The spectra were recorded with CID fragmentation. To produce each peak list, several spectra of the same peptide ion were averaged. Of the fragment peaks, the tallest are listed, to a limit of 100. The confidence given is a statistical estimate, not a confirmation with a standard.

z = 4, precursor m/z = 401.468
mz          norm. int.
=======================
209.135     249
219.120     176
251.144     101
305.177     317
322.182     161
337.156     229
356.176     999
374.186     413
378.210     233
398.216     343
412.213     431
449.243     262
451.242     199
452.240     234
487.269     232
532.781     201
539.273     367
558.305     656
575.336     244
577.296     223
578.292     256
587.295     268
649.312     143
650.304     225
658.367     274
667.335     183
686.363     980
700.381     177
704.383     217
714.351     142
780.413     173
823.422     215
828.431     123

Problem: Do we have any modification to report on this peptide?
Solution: Modifications to report: none.

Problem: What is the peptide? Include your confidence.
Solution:
1) HVHLAQHLQSFTGK: confident

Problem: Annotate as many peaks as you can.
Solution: {"209.14": "a2", "219.12": "b2-H2O", "251.14": "internal-HL", "305.18": "y3", "322.18": "internal-HLA", "337.16": "internal-AQH", "356.18": "b3-H2O", "374.19": "b3", "412.21": "b7^2", "452.24": "y4", "487.27": "b4", "532.78": "b9^2", "539.27": "y5", "558.31": "b5", "650.30": "y6-NH3", "658.37": "a6", "667.34": "y6", "686.36": "b6", "780.41": "y7", "823.42": "b7"}